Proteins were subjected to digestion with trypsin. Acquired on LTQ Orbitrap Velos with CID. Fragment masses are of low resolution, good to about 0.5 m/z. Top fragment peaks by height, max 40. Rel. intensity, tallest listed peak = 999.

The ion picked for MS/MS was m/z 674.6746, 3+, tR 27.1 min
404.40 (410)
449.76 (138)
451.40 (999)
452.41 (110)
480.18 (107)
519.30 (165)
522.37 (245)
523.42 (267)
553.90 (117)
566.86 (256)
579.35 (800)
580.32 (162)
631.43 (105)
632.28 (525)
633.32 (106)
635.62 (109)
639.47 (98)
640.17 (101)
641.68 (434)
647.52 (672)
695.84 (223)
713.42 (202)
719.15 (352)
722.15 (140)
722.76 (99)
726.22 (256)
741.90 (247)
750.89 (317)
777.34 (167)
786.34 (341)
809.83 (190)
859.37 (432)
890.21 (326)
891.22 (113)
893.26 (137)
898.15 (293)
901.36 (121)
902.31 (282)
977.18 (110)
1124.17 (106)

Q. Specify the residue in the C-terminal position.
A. K, that is, lysine.

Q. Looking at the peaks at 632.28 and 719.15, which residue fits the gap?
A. Peak-to-peak difference 86.87; matches serine (S), residue mass 87.03.

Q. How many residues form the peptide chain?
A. Number of residues: 14.

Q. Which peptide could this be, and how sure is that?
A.
1. (+304.21)-VDISGNSM(+15.99)GDM(+15.99)GAK(+304.21) - 99%

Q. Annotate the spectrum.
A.
ion	m/z
y(1)	451.40
y(2)	522.37
y(3)	579.35
y(4)	726.22
y(6)	898.15
y(6)^2+	449.76
y(7)^2+	523.42
y(8)^2+	566.86
y(11)^2+	695.84
y(13)^2+	809.83
b(1)	404.40
b(2)	519.30
b(3)	632.28
b(4)	719.15
b(6)	890.21
b(11)^2+	722.15
b(12)^2+	750.89
b(13)^2+	786.34
b(7)-H2O^2+	480.18
b(8)-H2O^2+	553.90
b(11)-H2O^2+	713.42
b(12)-H2O^2+	741.90
b(13)-H2O^2+	777.34
y(1) iso1	452.41
y(3) iso1	580.32
b(3) iso1	633.32
b(6) iso1	891.22

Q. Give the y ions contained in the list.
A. y1, y2, y3, y4, y6, y7, y8, y11 and y13.